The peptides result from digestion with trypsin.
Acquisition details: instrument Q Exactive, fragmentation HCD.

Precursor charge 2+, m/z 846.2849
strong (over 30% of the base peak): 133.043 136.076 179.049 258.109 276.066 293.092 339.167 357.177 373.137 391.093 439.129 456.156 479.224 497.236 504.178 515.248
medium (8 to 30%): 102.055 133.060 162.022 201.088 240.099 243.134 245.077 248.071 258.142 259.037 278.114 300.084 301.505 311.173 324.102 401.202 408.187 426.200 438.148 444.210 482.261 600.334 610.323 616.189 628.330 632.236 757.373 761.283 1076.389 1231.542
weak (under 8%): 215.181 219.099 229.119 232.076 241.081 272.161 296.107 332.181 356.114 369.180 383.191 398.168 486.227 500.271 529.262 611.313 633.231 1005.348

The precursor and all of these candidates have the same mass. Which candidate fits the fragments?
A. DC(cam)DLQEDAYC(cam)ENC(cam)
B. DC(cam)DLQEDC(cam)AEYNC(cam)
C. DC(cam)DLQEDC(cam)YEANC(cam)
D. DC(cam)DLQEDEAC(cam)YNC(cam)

(D)
Looking at matched b and y ions, we get 7 for A, 8 for B, 7 for C and 11 for D.

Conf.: 0.99
Peaks accounted for: 179.049 -> y1 +C(cam) | 293.092 -> y2 +N | 456.156 -> y3 +Y | 616.189 -> y4 +C(cam) | 276.066 -> b2 +DC(cam) | 391.093 -> b3 +D | 504.178 -> b4 +L | 632.236 -> b5 +Q | 761.283 -> b6 +E | 1005.348 -> b8 +DE | 1076.389 -> b9 +A | 438.148 -> y3-H2O | 439.129 -> y3-NH3 | 248.071 -> a2 | 357.177 -> DLQ internal | 373.137 -> QED internal | 102.055 -> imm E | 133.043 -> imm C(cam) | 136.076 -> imm Y